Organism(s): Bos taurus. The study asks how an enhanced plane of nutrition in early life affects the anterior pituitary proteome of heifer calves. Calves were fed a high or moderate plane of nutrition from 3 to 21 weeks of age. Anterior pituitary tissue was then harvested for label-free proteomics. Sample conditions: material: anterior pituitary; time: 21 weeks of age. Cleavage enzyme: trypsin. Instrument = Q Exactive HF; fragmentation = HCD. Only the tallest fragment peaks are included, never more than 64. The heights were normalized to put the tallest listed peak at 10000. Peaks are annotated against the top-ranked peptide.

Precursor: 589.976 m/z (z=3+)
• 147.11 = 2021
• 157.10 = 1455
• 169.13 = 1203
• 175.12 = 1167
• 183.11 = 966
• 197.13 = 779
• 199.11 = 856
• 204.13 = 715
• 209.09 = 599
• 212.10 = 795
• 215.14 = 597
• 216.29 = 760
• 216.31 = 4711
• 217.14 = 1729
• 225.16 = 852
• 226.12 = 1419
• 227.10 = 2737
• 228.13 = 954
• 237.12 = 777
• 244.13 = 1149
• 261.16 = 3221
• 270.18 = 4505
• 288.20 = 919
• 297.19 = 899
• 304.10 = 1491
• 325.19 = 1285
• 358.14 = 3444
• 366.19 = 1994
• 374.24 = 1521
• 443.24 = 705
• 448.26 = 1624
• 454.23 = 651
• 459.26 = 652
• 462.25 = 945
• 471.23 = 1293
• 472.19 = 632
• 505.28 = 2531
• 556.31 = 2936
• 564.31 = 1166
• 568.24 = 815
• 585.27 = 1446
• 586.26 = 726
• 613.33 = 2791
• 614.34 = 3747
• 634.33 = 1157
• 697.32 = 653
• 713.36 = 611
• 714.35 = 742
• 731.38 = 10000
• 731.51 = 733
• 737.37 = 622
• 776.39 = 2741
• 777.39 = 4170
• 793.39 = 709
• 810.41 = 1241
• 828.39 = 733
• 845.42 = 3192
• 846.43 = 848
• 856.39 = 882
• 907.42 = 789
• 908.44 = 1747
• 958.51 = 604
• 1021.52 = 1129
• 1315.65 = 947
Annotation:
- 147.11: y1
- 261.16: y2
- 374.24: y3
- 505.28: b4
- 244.13: y2-NH3
- 325.19: b3-NH3
Top hit: VNKYIC(cam)EKIMDINK (prob. 0.90)
Modifications: carbamidomethylation on C6
Chemical formula: C77H130N20O23S2
Monoisotopic mass: 1766.9059 Da
Bonds covered: 4 of 13
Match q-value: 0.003
Organism: Bos taurus
Precursor neutral mass: 1766.906 Da
Order not fixed by the main ion series: V1-Y4, I5-D11